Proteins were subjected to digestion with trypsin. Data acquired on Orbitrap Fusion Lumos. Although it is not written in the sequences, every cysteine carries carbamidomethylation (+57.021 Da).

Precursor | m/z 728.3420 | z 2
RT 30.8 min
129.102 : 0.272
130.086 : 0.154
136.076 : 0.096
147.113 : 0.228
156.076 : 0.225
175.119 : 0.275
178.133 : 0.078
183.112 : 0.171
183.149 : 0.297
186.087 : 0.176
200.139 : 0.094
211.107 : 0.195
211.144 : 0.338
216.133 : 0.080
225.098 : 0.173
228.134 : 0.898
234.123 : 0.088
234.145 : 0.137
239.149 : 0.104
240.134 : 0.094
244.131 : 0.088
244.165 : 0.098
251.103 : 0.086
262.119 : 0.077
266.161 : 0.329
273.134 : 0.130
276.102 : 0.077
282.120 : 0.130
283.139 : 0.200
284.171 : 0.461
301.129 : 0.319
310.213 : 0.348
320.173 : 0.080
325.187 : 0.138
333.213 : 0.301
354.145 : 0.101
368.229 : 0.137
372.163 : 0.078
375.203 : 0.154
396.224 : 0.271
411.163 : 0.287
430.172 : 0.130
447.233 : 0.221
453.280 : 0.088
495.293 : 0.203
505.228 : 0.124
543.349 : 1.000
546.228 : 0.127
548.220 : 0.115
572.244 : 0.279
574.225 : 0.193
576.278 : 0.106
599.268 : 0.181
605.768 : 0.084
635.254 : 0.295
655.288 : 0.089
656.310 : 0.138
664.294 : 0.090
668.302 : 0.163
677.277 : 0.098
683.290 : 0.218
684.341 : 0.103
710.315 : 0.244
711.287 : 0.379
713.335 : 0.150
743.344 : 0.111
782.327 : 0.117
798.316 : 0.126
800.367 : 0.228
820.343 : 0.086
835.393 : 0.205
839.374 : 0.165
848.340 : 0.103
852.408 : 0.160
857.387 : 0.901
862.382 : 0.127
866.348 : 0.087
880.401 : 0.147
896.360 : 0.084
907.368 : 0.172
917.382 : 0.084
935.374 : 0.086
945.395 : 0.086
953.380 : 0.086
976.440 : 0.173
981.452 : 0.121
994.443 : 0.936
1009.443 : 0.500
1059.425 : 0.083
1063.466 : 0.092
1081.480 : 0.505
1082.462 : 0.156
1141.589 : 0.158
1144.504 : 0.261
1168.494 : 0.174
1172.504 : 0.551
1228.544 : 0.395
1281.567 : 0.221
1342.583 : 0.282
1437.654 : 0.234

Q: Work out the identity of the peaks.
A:
| m/z | ion |
|---|---|
| 147.113 | y1 |
| 284.171 | y2 |
| 447.233 | y3 |
| 576.278 | y4 |
| 713.335 | y5 |
| 800.367 | y6 |
| 857.387 | y7 |
| 994.443 | y8 |
| 1081.480 | y9 |
| 1228.544 | y10 |
| 1342.583 | y11 |
| 228.134 | b2 |
| 375.203 | b3 |
| 656.310 | b6 |
| 743.344 | b7 |
| 880.401 | b8 |
| 1009.443 | b9 |
| 505.228 | b9^2+ |
| 1172.504 | b10 |
| 655.288 | b11^2+ |
| 129.102 | y1-H2O |
| 130.086 | y1-NH3 |
| 266.161 | y2-H2O |
| 839.374 | y7-H2O |
| 976.440 | y8-H2O |
| 1063.466 | y9-H2O |
| 605.768 | y10-H2O^2+ |
| 211.107 | b2-NH3 |
| 862.382 | b8-H2O |
| 200.139 | a2 |
| 852.408 | a8 |
| 981.452 | a9 |
| 282.120 | internal-SHG |
| 372.163 | internal-FSH |
| 411.163 | internal-GSHE |
| 430.172 | internal-HEY |
| 136.076 | imm(Y) |

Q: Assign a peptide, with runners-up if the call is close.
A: LNFSHGSHEYHK
Confidence: 99%
Other possibilities: nothing close

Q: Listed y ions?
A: y1, y2, y3, y4, y5, y6, y7, y8, y9, y10 and y11.

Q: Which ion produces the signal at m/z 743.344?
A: Ion b7 is the peak at m/z 743.344: the first 7 residues (LNFSHGS), charge 1+.